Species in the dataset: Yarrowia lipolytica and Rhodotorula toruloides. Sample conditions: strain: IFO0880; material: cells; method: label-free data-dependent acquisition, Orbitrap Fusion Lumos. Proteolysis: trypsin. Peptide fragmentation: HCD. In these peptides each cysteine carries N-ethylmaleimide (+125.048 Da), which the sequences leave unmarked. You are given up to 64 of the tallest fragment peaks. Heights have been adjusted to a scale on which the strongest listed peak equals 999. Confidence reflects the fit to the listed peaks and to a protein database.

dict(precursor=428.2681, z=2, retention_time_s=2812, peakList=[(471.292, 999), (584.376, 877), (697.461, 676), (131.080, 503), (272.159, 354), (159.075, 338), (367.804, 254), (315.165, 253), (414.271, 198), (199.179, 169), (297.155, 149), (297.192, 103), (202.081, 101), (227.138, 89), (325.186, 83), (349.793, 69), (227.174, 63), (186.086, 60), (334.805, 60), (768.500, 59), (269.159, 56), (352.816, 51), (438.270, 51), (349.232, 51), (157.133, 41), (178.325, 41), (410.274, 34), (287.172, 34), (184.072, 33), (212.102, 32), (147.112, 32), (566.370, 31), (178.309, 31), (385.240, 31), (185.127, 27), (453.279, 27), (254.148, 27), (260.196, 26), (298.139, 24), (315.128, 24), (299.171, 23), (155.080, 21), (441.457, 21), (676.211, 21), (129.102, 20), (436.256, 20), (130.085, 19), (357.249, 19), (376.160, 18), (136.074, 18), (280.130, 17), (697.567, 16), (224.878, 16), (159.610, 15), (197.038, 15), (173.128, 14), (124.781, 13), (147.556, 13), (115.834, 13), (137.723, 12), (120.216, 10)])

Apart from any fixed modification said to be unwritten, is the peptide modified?
Modifications to report: none.

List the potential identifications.
SALLGPGLK
Match confidence: 0.99

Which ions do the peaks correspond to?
{"471.292": "y5", "584.376": "y6", "697.461": "y7", "131.080": "a2", "272.159": "b3", "159.075": "b2", "414.271": "y4", "199.179": "LL-CO internal", "325.186": "LGPG internal", "227.174": "LL internal", "768.500": "y8", "349.232": "y7^2", "157.133": "AL-CO internal", "212.102": "GPG internal", "147.112": "y1", "385.240": "b4", "185.127": "AL internal", "254.148": "b3-H2O", "260.196": "y2", "155.080": "GP internal", "129.102": "y1-H2O", "130.085": "y1-NH3", "357.249": "a4"}